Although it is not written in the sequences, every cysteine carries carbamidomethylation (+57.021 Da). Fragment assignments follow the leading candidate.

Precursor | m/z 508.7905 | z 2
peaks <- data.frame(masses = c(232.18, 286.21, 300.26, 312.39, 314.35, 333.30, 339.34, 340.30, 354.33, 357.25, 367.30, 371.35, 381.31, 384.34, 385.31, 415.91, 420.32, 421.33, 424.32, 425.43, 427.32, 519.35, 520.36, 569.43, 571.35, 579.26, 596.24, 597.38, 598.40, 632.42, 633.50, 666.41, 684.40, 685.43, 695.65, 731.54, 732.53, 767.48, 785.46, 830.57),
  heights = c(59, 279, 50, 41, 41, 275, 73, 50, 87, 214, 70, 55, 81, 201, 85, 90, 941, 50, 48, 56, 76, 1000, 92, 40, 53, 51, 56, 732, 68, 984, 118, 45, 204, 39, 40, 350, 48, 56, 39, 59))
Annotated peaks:
232.18: y2 +GR
333.30: y3 +T
420.32: y4 +S
519.35: y5 +V
632.42: y6 +L
731.54: y7 +V
830.57: y8 +V
415.91: y8++
286.21: b3 +ADV
385.31: b4 +V
597.38: b6 +LV
684.40: b7 +S
785.46: b8 +T
367.30: b4-H2O
666.41: b7-H2O
767.48: b8-H2O
357.25: a4
569.43: a6
421.33: y4 M+1
520.36: y5 M+1
598.40: b6 M+1
633.50: y6 M+1
685.43: b7 M+1
732.53: y7 M+1
Likeliest peptide: ADVVLVSTGR, firm
Precursor error: +0.2 ppm; Share of listed intensity explained: 85%; Bond coverage: 7 of 9; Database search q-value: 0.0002; Species: Bdellovibrio bacteriovorus; Order not fixed by the main ion series: A1-D2, G9-R10

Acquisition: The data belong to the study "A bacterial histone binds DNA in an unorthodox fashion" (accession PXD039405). Enzymatic digestion was performed using trypsin. The technique used to fragment the peptides was CID. Expect fragment mass errors of up to 0.5 m/z.